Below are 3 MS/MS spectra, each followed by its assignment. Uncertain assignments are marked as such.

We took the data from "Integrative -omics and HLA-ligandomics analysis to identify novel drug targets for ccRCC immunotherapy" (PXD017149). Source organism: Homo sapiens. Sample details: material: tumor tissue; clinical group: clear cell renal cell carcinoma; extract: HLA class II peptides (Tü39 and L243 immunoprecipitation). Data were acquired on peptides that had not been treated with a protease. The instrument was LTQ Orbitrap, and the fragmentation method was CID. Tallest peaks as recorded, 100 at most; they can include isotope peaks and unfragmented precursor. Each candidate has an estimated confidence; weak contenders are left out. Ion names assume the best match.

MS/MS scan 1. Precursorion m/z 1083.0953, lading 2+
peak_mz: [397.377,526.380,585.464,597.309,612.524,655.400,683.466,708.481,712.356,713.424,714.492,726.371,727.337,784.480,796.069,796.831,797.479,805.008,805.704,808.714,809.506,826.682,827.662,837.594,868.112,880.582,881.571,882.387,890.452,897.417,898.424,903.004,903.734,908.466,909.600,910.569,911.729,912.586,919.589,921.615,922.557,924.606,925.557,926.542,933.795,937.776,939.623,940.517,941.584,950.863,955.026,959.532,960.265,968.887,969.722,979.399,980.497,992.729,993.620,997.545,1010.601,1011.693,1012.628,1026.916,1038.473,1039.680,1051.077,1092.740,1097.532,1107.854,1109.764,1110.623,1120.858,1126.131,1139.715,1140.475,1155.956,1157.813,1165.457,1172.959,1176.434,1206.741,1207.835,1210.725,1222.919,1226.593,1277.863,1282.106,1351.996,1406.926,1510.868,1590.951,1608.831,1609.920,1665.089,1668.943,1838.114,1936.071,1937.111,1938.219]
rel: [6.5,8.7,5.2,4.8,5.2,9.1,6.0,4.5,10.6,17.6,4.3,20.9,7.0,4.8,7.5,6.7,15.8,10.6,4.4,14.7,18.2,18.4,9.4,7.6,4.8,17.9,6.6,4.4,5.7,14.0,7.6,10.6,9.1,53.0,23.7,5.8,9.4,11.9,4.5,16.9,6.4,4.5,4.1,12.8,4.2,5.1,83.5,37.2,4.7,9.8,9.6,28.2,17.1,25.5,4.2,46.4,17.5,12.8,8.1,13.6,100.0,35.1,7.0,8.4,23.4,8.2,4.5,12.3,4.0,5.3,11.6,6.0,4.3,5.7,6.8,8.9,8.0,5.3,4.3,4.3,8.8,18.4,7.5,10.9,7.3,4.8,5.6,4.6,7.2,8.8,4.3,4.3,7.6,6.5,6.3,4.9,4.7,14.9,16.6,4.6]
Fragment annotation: 1226.593 y12 | 713.424 b6 | 1010.601 b9 | 1206.741 b11 | 1936.071 b18 | 922.557 b8-NH3 | 993.620 b9-NH3 | 959.532 b18-H2O(2+)
Peptide: [Acetyl]-ATLKEKLIAPVAEEEATVPN
ID confidence: favoured
Competing matches: ATLKEK[Acetyl]LIAPVAEEEATVPN [outside chance]

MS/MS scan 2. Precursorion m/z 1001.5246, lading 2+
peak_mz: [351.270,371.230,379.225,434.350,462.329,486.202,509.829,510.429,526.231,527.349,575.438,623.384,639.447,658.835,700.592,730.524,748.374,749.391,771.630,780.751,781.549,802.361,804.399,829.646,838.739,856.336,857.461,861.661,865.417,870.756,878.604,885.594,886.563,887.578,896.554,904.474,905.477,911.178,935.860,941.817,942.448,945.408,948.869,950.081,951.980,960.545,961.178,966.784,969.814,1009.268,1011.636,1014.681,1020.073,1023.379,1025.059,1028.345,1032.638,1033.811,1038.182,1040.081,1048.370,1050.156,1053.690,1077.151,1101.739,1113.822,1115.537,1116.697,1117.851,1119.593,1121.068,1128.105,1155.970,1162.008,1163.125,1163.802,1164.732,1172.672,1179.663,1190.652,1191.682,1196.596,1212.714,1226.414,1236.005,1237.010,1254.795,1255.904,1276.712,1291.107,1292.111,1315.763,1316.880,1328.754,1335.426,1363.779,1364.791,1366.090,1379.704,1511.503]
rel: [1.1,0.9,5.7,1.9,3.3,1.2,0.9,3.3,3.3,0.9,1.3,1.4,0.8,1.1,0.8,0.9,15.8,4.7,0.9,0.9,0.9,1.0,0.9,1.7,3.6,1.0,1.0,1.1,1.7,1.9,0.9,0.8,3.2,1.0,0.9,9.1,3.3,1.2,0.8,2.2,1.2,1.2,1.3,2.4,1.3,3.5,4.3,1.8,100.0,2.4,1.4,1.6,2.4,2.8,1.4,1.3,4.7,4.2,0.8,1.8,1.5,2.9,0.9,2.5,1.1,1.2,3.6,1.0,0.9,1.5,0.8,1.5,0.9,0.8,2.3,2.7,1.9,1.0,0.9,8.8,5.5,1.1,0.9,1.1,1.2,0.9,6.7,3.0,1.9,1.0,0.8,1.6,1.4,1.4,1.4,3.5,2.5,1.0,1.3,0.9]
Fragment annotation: 748.374 y7 | 904.474 y8 | 1276.712 y11 | 526.231 b5 | 905.477 y8 M+1
Peptide: [Gln->pyro-Glu]-QPLGM[Oxidation]ISLMKRPPGFSPF
ID confidence: uncertain
Competing matches: [Gln->pyro-Glu]-QPLGMISLM[Oxidation]KRPPGFSPF [outside chance]

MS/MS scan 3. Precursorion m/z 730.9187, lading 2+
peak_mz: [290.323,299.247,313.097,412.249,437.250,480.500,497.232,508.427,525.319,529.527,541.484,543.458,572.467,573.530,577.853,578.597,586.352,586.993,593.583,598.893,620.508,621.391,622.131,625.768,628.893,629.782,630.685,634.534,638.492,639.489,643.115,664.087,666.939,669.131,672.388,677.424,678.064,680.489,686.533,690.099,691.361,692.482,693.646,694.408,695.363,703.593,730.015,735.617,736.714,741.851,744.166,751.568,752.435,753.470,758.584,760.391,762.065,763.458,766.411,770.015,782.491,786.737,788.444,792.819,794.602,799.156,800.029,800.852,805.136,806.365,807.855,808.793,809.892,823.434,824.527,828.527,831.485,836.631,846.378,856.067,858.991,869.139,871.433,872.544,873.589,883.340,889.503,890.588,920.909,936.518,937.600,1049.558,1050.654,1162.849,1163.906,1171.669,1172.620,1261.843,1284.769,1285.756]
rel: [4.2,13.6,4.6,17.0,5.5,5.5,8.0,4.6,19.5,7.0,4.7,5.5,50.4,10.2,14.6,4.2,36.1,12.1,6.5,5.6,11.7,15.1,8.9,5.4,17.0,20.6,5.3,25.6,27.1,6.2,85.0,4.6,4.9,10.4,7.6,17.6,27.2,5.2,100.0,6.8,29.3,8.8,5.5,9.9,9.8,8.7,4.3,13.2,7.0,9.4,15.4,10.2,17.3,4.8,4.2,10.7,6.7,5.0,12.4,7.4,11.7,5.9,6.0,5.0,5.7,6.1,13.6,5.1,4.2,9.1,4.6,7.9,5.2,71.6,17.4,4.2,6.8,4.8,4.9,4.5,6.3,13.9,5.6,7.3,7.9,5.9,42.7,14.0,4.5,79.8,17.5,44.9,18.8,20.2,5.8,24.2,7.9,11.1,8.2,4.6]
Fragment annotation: 823.434 y8 | 936.518 y9 | 1049.558 y10 | 412.249 b4 | 525.319 b5 | 889.503 b8 | 1171.669 b11 | 586.352 b11(2+) | 1284.769 b12 | 691.361 y7-H2O | 806.365 y8-NH3 | 621.391 b6-NH3 | 1285.756 b12 M+1
Peptide: AQVIILNHPGQISA
ID confidence: uncertain